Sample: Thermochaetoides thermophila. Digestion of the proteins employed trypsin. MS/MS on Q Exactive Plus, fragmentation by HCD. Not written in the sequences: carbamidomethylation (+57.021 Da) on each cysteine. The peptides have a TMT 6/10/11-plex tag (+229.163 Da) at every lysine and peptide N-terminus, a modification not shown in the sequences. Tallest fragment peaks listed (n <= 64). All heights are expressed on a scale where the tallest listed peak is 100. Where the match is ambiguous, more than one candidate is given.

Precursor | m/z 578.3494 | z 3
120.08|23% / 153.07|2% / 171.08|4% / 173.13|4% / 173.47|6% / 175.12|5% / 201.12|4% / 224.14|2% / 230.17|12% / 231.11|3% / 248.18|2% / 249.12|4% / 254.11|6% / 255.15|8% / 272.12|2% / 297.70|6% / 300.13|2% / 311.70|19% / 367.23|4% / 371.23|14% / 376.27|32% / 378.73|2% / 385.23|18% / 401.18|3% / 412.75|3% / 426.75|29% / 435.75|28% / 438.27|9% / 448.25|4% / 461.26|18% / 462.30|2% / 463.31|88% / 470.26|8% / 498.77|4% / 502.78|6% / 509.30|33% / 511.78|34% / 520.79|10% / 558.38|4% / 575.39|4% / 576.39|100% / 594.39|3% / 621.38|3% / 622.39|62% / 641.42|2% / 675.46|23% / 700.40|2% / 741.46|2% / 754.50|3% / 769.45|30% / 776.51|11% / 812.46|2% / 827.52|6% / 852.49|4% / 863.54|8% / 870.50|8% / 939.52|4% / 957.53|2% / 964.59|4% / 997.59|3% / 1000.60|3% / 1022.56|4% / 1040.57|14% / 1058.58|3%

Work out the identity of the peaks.
y3 (576.39); y2 (463.31); b4 (622.39); b3 (509.30); y1 (376.27); b5 (769.45); b6-H2O++ (426.75); b6++ (435.75); imm(F) (120.08); y4 (675.46); b4++ (311.70); b5++ (385.23); b8-H2O (1040.57); cleaved tag (230.17); y5 (776.51); b8-H2O++ (520.79); b2 (438.27); y6 (863.54); b6 (870.50); b7-H2O++ (470.26); b3++ (255.15); b1 (367.23); int TV-CO (173.13); int TV (201.12); b7-H2O (939.52); y3-H2O (558.38); y7 (964.59); b6-H2O (852.49); int FT (249.12); a4 (594.39); b8 (1058.58); int FT-H2O (231.11); b7 (957.53); a5 (741.46)

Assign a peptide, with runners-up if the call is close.
HAALFTSTVLSK
ID confidence: 0.99
Not ruled out: none close

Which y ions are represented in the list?
y1, y2, y3, y4, y5, y6 and y7.

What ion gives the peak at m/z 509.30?
At m/z 509.30: b3, corresponding to the first 3 residues (HAA), charge 1+.